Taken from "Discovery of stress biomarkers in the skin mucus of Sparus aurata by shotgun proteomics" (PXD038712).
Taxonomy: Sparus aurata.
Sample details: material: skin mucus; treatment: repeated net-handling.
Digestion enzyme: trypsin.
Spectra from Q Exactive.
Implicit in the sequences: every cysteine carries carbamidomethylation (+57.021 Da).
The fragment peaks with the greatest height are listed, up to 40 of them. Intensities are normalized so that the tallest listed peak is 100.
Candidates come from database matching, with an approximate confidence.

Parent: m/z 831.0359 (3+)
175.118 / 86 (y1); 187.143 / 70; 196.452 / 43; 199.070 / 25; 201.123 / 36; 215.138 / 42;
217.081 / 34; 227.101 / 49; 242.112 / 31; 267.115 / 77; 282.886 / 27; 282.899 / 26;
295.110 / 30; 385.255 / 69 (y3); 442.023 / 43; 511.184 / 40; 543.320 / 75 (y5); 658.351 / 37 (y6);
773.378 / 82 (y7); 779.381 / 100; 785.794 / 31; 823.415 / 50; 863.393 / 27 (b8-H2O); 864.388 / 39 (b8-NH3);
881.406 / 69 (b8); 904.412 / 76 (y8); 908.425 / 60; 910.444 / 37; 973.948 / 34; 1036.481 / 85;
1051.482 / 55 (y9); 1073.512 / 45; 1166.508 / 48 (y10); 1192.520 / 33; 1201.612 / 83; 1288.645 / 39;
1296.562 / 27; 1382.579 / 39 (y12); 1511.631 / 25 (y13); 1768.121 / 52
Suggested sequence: QHQTGSLEVESEDFMDDGTPIR
ID confidence: 99%
Mods: none
Elemental formula: C103H159N29O41S
Theoretical neutral mass: 2490.0969 Da
Explained intensity: 37%
Bonds covered: 11 of 21
Observed mass: 2490.086 Da
Order not shown by the fragments: Q1-E8, S11-E12, G18-T19, P20-I21